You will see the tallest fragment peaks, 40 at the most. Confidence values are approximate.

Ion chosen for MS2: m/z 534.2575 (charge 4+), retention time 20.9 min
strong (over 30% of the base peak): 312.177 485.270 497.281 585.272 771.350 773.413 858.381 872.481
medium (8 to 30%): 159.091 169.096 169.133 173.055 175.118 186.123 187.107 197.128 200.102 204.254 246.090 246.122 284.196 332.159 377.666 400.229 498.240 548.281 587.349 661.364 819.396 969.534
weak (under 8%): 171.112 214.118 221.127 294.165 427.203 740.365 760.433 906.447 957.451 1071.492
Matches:
1. GDVYK[+57.0215]AQIMNVSWSADHR 0.65
2. [+57.0215]-GDVYKAQIMNVSWSADHR 0.05
Fragment matches under the best match:
175.118 → y1
312.177 → y2
427.203 → y3
498.240 → y4
585.272 → y5
771.350 → y6
858.381 → y7
957.451 → y8
1071.492 → y9
173.055 → b2
819.396 → b7
294.165 → y2-H2O
377.666 → y6-NH3^2
169.096 → internal VS-H2O
186.123 → internal NV-CO
187.107 → internal VS
200.102 → internal AQ
214.118 → internal NV
246.090 → internal MN
548.281 → internal YK[+57.0215]AQ
159.091 → imm. W

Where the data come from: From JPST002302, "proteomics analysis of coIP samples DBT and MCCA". Material from Mus musculus was analysed. Conditions of this sample: genotype: wild type; treatment: anti-DBT antibody pull-down. The proteins underwent trypsin digestion. Measured on Q Exactive (HCD).